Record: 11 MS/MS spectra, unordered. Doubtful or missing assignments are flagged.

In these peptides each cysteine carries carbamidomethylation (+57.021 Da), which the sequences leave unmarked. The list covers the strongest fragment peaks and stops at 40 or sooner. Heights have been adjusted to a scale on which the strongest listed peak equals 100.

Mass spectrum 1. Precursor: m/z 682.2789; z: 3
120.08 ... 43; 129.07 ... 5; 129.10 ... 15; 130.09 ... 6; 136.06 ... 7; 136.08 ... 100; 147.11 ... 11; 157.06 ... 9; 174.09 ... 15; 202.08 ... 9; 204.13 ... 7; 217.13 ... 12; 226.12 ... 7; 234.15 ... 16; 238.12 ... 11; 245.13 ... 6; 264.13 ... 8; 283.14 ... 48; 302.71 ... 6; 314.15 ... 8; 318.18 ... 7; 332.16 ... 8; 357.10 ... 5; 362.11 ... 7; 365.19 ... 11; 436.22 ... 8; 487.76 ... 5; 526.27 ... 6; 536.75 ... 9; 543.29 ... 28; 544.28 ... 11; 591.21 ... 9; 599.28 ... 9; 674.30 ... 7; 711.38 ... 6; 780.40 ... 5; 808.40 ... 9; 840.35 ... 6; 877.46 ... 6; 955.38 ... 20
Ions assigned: none
Candidate peptides: none found
Measured neutral mass: 2043.815 Da

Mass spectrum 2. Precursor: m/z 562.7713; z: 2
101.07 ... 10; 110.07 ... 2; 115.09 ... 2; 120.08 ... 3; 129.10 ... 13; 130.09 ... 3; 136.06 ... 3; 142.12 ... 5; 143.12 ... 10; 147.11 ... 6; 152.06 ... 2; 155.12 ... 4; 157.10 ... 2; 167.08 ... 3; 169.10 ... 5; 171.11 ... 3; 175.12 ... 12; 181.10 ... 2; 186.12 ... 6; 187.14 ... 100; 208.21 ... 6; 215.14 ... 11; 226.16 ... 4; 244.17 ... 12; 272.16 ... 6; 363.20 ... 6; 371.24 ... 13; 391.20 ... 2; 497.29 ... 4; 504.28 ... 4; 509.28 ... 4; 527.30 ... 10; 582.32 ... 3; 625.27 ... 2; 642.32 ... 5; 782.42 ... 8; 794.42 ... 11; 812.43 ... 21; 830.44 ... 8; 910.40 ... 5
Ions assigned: 175.12: y(1); 371.24: y(3); 625.27: y(5); 910.40: y(8); 215.14: b(2); 272.16: b(3); 527.30: y(5)-H3PO4; 642.32: y(6)-H3PO4; 812.43: y(8)-H3PO4; 187.14: a(2); 244.17: a(3); 143.12: int. IG-CO; 171.11: int. IG
Candidate peptides:
#1 TIGLDSS(ph)PVR (65%)
#2 TIGLDS(ph)SPVR (35%)
Positional isomers that this scan does not fully resolve.
Measured neutral mass: 1123.528 Da

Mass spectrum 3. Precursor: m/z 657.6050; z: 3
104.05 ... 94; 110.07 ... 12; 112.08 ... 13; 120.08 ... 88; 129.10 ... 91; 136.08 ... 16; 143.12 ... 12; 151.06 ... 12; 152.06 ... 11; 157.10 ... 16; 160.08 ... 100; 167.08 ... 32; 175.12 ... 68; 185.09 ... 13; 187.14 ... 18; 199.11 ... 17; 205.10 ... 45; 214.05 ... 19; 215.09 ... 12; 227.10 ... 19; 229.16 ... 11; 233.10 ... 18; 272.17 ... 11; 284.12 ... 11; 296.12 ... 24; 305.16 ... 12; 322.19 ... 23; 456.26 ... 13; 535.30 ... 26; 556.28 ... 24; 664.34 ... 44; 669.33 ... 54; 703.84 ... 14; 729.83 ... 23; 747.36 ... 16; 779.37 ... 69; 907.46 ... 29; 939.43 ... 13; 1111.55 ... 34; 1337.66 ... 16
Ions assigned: 175.12: y(1); 322.19: y(2); 535.30: y(4); 664.34: y(5); 779.37: y(6); 907.46: y(7); 1111.55: y(9); 556.28: y(9)^2+; 1337.66: y(11); 669.33: y(11)^2+; 233.10: b(2); 305.16: y(2)-NH3; 703.84: y(12)-H3PO4^2+; 747.36: y(13)-H3PO4^2+; 215.09: b(2)-H2O; 205.10: a(2); 199.11: int. PE-CO; 227.10: int. PE; 284.12: int. PEG; 104.05: immonium M; 120.08: immonium F
Candidate peptides:
#1 MTM(ox)SS(ph)PEGFKDENVFR (95%)
Molecular formula: C80H124N21O31PS2 | Calculated mass: 1969.7951 Da | Measured neutral mass: 1969.793 Da | Order taken from the database: M1-T2, M3-S5, P6-E7, G8-F9, N13-V14

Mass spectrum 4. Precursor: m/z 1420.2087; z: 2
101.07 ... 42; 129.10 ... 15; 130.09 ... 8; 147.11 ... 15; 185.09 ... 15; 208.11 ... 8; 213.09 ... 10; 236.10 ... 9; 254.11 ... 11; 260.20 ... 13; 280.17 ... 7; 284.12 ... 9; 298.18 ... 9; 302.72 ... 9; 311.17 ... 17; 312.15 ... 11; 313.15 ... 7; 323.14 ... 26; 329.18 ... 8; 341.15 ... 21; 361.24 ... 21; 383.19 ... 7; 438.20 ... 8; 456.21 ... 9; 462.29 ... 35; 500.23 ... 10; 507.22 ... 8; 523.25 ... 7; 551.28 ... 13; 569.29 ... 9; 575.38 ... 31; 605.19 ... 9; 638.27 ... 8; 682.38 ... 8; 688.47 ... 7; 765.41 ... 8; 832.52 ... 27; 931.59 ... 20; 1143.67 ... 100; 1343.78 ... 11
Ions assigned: none
Candidate peptides: not identified
Measured neutral mass: 2838.403 Da

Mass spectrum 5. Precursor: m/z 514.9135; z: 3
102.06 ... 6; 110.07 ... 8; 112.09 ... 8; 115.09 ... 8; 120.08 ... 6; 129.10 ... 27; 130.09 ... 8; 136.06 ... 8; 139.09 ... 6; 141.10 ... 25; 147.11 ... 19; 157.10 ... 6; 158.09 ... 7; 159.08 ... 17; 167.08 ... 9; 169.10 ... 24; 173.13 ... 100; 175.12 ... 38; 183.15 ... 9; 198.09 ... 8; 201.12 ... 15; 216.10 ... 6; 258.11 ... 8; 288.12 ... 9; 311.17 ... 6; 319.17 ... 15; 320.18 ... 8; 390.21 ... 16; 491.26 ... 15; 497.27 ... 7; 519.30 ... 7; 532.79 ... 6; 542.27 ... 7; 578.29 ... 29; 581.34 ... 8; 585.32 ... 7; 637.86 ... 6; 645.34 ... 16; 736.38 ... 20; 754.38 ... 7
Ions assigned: 175.12: y(1); 319.17: y(3); 390.21: y(4); 491.26: y(5); 578.29: y(6); 158.09: y(1)-NH3; 754.38: b(8)-H3PO4; 198.09: int. AGS-H2O; 216.10: int. AGS; 112.09: immonium R-NH3
Candidate peptides:
#1 STRPGSVS(ph)LSTAGSR (35%)
#2 STRPGS(ph)VSLSTAGSR (25%)
#3 S(ph)TRPGSVSLSTAGSR (20%)
#4 ST(ph)RPGSVSLSTAGSR (10%)
Positional isomers that this scan does not fully resolve.
Measured neutral mass: 1541.719 Da

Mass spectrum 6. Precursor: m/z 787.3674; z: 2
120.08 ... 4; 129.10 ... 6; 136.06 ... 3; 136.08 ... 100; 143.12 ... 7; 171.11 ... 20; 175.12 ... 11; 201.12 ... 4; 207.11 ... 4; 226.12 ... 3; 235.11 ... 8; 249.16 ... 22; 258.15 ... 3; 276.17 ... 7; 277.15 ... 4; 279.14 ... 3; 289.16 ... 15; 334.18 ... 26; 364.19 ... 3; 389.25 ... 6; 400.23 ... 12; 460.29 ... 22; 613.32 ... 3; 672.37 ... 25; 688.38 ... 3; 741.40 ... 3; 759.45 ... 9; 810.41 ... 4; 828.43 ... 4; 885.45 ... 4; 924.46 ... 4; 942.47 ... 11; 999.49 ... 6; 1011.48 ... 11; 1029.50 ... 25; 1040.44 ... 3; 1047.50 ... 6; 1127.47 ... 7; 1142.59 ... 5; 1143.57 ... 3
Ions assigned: 175.12: y(1); 276.17: y(2); 389.25: y(3); 460.29: y(4); 672.37: y(6); 1040.44: y(10); 1127.47: y(11); 171.11: b(2); 334.18: b(3); 828.43: y(8)-H3PO4; 885.45: y(9)-H3PO4; 942.47: y(10)-H3PO4; 1029.50: y(11)-H3PO4; 1142.59: y(12)-H3PO4; 143.12: a(2); 201.12: int. IS; 207.11: int. AY-CO; 235.11: int. AY; 249.16: int. YI-CO; 258.15: int. ISG; 277.15: int. YI; 364.19: int. YIS; 136.08: immonium Y; 1143.57: y(12)-H3PO4 M+1
Candidate peptides:
#1 VAYISGGSS(ph)PDALTR (90%)
#2 VAYISGGS(ph)SPDALTR (10%)
Positional isomers that this scan does not fully resolve.
Molecular formula: C64H105N18O26P | Calculated mass: 1572.7185 Da | Measured neutral mass: 1572.720 Da | Order taken from the database: V1-A2, G6-S9, P10-D11

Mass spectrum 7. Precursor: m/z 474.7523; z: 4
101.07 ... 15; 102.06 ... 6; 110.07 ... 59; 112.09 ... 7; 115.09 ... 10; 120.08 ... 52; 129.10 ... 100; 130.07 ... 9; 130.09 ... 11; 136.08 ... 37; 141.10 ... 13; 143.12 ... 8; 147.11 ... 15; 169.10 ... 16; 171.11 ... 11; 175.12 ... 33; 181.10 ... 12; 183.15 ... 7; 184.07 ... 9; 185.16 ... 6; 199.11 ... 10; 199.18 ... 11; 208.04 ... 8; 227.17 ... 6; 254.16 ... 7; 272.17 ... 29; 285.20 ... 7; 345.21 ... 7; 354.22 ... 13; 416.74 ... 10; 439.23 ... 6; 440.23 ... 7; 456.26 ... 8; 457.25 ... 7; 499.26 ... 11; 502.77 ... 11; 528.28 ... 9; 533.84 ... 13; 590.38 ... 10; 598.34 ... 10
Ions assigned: none
Candidate peptides: none found
Measured neutral mass: 1894.980 Da

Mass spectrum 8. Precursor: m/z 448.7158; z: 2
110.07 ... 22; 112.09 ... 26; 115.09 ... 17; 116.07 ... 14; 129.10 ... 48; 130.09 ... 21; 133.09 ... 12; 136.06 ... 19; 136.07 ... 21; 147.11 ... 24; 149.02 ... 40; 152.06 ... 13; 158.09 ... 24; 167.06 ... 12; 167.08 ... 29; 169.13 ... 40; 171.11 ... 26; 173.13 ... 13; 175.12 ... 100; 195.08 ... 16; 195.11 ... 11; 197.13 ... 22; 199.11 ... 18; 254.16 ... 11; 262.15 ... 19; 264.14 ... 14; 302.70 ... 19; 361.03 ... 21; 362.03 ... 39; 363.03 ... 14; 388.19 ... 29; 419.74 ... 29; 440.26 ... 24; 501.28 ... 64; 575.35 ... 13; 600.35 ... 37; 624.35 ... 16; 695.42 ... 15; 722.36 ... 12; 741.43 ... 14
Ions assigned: 175.12: y(1); 262.15: y(2); 199.11: b(2); 158.09: y(1)-NH3; 388.19: y(4)-H3PO4; 501.28: y(5)-H3PO4; 600.35: y(6)-H3PO4; 624.35: b(7)-H3PO4; 171.11: a(2); 112.09: immonium R-NH3
Candidate peptides:
#1 TPVIGS(ph)SR (90%)
#2 TPVIGSS(ph)R (10%)
Positional isomers that this scan does not fully resolve.
Molecular formula: C34H62N11O15P | Calculated mass: 895.4164 Da | Measured neutral mass: 895.417 Da | Order taken from the database: T1-P2, V3-S6

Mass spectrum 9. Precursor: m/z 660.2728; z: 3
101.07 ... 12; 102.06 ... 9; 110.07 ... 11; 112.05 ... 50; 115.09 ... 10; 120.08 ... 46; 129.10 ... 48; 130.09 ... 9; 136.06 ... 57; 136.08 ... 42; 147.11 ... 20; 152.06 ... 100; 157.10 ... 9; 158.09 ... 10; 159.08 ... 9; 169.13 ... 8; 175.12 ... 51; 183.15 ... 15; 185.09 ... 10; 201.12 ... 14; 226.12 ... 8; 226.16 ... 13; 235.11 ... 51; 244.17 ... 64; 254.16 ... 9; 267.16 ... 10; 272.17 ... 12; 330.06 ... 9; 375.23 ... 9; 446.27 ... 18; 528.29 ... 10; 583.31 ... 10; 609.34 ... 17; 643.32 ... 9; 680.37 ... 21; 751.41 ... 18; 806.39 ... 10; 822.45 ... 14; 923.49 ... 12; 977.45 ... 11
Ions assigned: none
Candidate peptides: none found
Measured neutral mass: 1977.797 Da

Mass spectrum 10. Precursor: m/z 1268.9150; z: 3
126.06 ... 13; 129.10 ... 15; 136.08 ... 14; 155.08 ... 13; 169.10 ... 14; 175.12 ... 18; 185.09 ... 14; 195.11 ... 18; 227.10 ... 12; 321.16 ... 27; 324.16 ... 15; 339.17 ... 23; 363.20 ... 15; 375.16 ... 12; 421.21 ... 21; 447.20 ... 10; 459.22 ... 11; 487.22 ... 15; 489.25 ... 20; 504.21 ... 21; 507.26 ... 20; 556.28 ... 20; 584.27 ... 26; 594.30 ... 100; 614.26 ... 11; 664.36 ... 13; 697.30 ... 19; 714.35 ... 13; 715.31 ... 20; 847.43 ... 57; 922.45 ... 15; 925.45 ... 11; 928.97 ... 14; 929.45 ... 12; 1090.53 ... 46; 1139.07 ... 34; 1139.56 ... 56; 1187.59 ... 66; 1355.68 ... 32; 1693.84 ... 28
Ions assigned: none
Candidate peptides: no reliable match
Measured neutral mass: 3803.723 Da

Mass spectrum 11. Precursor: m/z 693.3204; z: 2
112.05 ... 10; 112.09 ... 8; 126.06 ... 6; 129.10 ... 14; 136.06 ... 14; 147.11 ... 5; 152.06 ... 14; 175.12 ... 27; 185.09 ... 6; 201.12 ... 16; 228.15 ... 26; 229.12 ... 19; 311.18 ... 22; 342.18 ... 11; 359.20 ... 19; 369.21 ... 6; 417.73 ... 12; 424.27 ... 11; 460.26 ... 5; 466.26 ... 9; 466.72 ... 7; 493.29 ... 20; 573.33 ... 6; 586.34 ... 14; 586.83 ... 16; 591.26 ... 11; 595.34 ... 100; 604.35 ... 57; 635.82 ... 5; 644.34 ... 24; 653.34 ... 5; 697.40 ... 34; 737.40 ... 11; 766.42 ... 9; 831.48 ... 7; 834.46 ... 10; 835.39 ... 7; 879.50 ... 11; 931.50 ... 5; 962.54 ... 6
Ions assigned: 175.12: y(1); 359.20: y(3); 697.40: y(6); 228.15: b(2); 342.18: y(3)-NH3; 766.42: y(7)-H3PO4; 879.50: y(8)-H3PO4; 311.18: b(3)-H3PO4; 424.27: b(4)-H3PO4; 591.26: b(5)-H3PO4; 644.34: parent-H3PO4^2+; 112.09: immonium R-NH3
Candidate peptides:
#1 RAT(ph)LS(ph)PLQPSR (99%)
Molecular formula: C52H94N18O22P2 | Calculated mass: 1384.6265 Da | Measured neutral mass: 1384.626 Da | Order taken from the database: R1-A2, T3-S5, P6-Q8, P9-S10

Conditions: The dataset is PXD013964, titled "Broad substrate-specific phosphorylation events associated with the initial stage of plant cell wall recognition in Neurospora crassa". Organism of origin: Neurospora crassa. Mass spectrometer: Q Exactive.